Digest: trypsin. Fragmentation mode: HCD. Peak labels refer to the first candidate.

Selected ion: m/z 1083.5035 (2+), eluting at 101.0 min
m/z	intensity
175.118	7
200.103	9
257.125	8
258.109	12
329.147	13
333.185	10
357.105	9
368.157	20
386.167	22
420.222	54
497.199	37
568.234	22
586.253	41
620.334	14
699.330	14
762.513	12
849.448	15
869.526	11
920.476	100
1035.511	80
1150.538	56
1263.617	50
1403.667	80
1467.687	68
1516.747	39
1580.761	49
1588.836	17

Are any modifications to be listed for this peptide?
The answer is yes: oxidation on M9 and deamidation on N12.

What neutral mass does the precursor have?
A neutral mass of 2164.992 Da follows from (m/z − 1.00728) × 2.

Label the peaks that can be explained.
ion	m/z
y(1) +R	175.118
y(3) +GT	333.185
y(4) +S	420.222
y(6) +SI	620.334
y(8) +QT	849.448
y(9) +A	920.476
y(10) +N(deam)	1035.511
y(11) +D	1150.538
y(12) +L	1263.617
y(14) +GM(ox)	1467.687
y(15) +L	1580.761
b(3) +EGA	258.109
b(4) +Q	386.167
b(6) +EA	586.253
b(7) +L	699.330
b(4)-H2O	368.157
b(5)-H2O	497.199
b(6)-H2O	568.234
internal AQ	200.103
internal GAQ	257.125
internal AQE	329.147

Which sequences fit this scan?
{"EGAQEALGM(ox)LDN(deam)AQTSISGTR": 0.99}

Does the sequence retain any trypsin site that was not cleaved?
Missed sites: 0.

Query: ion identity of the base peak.
The annotation at m/z 920.476 is y(9), which stands for the last 9 residues (AQTSISGTR), charge 1+.